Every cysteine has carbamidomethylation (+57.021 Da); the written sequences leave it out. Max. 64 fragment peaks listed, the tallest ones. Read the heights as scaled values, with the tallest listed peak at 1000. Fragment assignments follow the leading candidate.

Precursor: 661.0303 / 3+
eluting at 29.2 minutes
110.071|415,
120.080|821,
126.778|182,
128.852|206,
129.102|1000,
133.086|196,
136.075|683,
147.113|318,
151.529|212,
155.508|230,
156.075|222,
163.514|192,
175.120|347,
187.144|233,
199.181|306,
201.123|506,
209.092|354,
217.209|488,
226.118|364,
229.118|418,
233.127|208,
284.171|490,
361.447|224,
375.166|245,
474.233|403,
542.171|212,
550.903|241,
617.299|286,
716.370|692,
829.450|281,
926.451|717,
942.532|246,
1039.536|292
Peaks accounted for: 147.113 (y1), 284.171 (y2), 926.451 (y8), 1039.536 (y9), 617.299 (b5), 716.370 (b6), 829.450 (b7), 942.532 (b8), 129.102 (y1-H2O), 226.118 (b2-NH3), 375.166 (int PYN), 474.233 (int PYNV), 110.071 (immonium H), 136.075 (immonium Y)
Candidate peptides:
#1 NKPYNVILLDEVDLAHK 90%
Chemical formula: C90H145N23O27; Monoisotopic mass: 1980.0680 Da; Mass error: +0.5 ppm; Backbone bonds with an ion: 7 of 16; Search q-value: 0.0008; Taxon: Anncaliia algerae

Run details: The sample was prepared from Anncaliia algerae. Recorded for this sample: material: purified polar tubes from germinated spores; extract: total extract: 2.5% SDS with 100 mM DTT. The digesting enzyme was trypsin. These are HCD spectra acquired on Q Exactive HF.